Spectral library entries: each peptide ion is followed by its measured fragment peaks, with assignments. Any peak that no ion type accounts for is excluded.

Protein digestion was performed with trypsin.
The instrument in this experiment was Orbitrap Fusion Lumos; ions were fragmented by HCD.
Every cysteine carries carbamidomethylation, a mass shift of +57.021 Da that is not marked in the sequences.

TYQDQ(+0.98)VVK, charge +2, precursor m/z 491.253
101.071 65 imm. Q
129.103 233 y1-H2O
130.086 82 y1-NH3
136.077 606 imm. Y
147.113 156 y1
237.125 999 a2
246.184 100 y2
247.107 54 b2-H2O
265.119 119 b2
344.148 58 internal-DQ(+0.98)V
345.252 68 y3
373.137 100 internal-QDQ(+0.98)
472.206 139 internal-QDQ(+0.98)V
474.297 69 y4
589.323 99 y5
699.375 116 y6-H2O
700.361 264 y6-NH3
717.382 482 y6
880.436 187 y7
How sure: firm, 99%